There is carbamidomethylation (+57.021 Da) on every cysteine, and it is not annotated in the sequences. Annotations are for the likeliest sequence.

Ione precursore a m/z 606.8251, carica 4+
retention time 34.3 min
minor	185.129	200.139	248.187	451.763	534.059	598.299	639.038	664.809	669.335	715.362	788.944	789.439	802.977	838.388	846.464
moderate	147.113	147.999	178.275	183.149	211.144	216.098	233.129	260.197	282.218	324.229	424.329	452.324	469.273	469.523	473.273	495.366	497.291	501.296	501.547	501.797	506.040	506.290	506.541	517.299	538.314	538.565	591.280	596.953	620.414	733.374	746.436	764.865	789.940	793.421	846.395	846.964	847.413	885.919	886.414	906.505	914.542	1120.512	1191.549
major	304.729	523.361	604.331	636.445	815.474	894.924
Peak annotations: {"y5": 604.33, "y16++": 894.92, "b6": 636.45, "b5": 523.36, "y16-NH3++": 886.41, "y6": 733.37, "y2": 260.20, "internal-PIL": 324.23, "y10": 1120.51, "y4": 517.30, "y16+++": 596.95, "internal-PI": 211.14, "b15++ isotope": 789.94, "y14++": 764.87, "b16++ isotope": 846.96, "internal-KPIL": 452.32, "y1": 147.11, "a5": 495.37, "y15++": 846.40, "y7": 847.41, "y11": 1191.55, "y16-H2O++": 885.92, "internal-PI-CO": 183.15, "b16++": 846.46, "b15++": 789.44, "b2": 185.13, "y12++": 664.81, "y6-H2O": 715.36, "internal-AK": 200.14, "internal-PYSLH": 598.30, "internal-PYSLHA": 669.34}
Match: IAKPILPYSLHAGSENESEQLK 99%
PTMs: none | Mass error: +0.7 ppm | Matched intensity: 51% | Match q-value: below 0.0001 | From protein: 5'-3' DNA helicase ZGRF1 (ZGRF1, Q86YA3) | Location: 1725-1746 | Taxon: Homo sapiens | Order taken from the database: I1-A2, K3-I5, S9-L10, G13-E15, E19-Q20
Apparently also in the isolation window: SQIHDIVLVGGSTRIPK/3 at m/z 607.35, with b2 216.10, b7 793.42, y8 815.47, b8 906.51, y9 914.54

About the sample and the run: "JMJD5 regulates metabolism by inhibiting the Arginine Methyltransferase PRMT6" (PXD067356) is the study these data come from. Species in the dataset: Homo sapiens and Mus musculus. Sample conditions: genotype: JMJD5 wild type. Proteolytic enzyme: trypsin. The instrument was Orbitrap Fusion Lumos, and the fragmentation method was HCD.